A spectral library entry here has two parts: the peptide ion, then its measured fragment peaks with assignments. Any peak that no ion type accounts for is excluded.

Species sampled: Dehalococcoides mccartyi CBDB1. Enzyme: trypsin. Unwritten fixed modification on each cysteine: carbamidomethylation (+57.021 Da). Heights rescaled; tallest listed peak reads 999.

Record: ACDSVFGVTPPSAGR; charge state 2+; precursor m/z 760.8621
232.075 87 b2
232.140 35 y2
276.065 31 CD internal
302.134 22 DSV internal
345.086 22 CDS-H2O internal
347.102 148 b3
363.099 30 CDS internal
416.123 100 b4-H2O
434.134 70 b4
462.165 23 CDSV internal
505.208 103 a5
515.193 142 b5-H2O
533.203 85 b5
584.317 705 y6
662.262 33 b6-H2O
680.276 33 b6
685.364 605 y7
751.857 34 parent-H2O++
784.433 108 y8
808.370 31 a8
818.351 55 b8-H2O
836.360 54 b8
841.454 673 y9
919.397 44 b9-H2O
937.409 47 b9
988.523 999 y10
1087.590 91 y11
1174.622 57 y12
1289.647 140 y13
Estimated confidence: almost certain

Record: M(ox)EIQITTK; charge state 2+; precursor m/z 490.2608
129.103 208 y1-H2O
130.086 125 y1-NH3
147.113 300 y1
213.087 65 b2-CH4SO
248.161 211 y2
249.090 214 a2
259.075 89 b2-H2O
277.085 288 b2
325.187 96 QIT-H2O internal
326.172 89 b3-CH4SO
343.197 99 QIT internal
349.208 284 y3
390.168 214 b3
458.261 999 parent-CH4SO++
462.295 93 y4
572.339 77 y5-H2O
573.324 258 y5-NH3
590.352 569 y5
703.435 620 y6
832.479 220 y7
Estimated confidence: almost certain

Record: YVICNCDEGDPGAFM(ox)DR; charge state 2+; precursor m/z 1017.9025
175.119 45 y1
235.144 139 a2
263.139 121 b2
274.122 49 IC internal
290.148 64 y2
376.224 54 b3
437.183 58 y3
550.139 44 CNCD internal
584.252 87 y4
650.298 39 b5
745.363 146 y7-CH4SO
809.361 999 y7
821.782 50 y14-NH3++
830.296 129 y14++
886.839 96 y15++
924.384 46 y8
981.411 223 y9
1054.396 53 b8
1093.416 38 b9-H2O
1110.444 48 y10
1225.480 108 y11
1226.451 134 b10
1385.519 112 y12
1499.549 108 y13
1659.576 99 y14
Estimated confidence: almost certain

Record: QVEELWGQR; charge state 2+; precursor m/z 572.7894
159.092 28 imm. W
175.119 84 y1
200.140 182 a2
210.124 79 b2-H2O
211.108 64 b2-NH3
228.135 71 b2
241.083 55 EE-H2O internal
259.093 132 EE internal
339.166 31 b3-H2O
340.150 109 b3-NH3
343.171 34 y3-NH3
357.178 32 b3
360.199 367 y3
468.209 39 b4-H2O
469.193 191 b4-NH3
529.256 28 y4-NH3
546.279 482 y4
563.786 999 parent-H2O++
581.293 31 b5-H2O
582.277 46 b5-NH3
659.363 244 y5
768.359 36 b6-NH3
788.407 202 y6
899.437 41 y7-H2O
900.426 32 y7-NH3
917.449 567 y7
Estimated confidence: almost certain

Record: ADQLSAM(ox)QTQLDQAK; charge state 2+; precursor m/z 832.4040
187.072 111 b2
218.150 174 y2
315.131 660 b3
346.208 119 y3
400.221 99 a4
428.215 179 b4
461.235 417 y4
515.247 80 b5
568.276 125 b6-H2O
574.319 234 y5
675.338 108 y12++
702.379 114 y6
733.311 85 b7
739.369 85 y13++
803.426 215 y7
823.393 84 parent-H2O++
914.466 89 y8-NH3
931.488 206 y8
1014.522 104 y9-CH4SO
1078.520 466 y9
1085.554 146 y10-CH4SO
1090.476 98 b10
1149.557 520 y10
1172.590 169 y11-CH4SO
1203.579 91 b11
1236.591 999 y11
1285.668 89 y12-CH4SO
1349.671 214 y12
Estimated confidence: almost certain